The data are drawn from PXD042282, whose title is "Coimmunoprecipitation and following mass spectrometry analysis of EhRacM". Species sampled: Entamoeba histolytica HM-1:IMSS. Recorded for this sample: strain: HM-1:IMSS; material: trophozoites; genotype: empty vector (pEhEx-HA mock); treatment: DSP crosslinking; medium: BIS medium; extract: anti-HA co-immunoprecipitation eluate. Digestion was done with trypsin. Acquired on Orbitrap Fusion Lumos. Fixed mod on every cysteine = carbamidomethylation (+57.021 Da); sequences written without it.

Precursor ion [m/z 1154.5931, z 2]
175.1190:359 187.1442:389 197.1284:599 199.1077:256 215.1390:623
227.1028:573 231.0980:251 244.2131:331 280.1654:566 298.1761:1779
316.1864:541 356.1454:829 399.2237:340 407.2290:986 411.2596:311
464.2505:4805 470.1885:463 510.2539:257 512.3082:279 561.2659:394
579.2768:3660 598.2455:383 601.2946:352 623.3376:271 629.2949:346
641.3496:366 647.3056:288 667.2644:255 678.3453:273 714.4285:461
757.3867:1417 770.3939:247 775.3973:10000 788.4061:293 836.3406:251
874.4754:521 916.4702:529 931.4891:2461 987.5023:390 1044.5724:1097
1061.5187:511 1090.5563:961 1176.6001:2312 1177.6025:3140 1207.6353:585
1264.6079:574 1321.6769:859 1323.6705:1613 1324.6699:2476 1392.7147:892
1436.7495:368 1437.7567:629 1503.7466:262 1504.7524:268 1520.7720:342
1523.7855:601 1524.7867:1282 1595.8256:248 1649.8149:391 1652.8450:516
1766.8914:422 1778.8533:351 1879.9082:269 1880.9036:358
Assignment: LTTLTEEQANYIGVPVN[+0.9840]GPYK
Certainty: 99%
Not ruled out: none in contention
Elemental formula: C104H162N24O35
Calculated mass: 2307.1634 Da
Mass error: +3.6 ppm
Neutral mass: 2307.172 Da
Stretches of unproven order: L1-T2, G13-V14, P19-K21
Fragment matches:
187.14: a2
197.13: b2-H2O
215.14: b2
231.10: internal TE
298.18: b3-H2O
316.19: b3
407.23: y3
411.26: b4-H2O
464.25: y4
512.31: b5-H2O
579.28: y5
629.29: internal PVN[+0.9840]GPY
641.35: b6-H2O
678.35: y6
770.39: b7-H2O
775.40: y7
788.41: b7
916.47: b8
931.49: y9
987.50: b9
1044.57: y10
1207.64: y11
1264.61: b11
1321.68: y12
1392.71: y13
1503.75: y14-NH3
1504.75: y14-NH3 isotope
1520.77: y14
1649.81: y15
1778.85: y16
1879.91: y17
1880.90: y17 isotope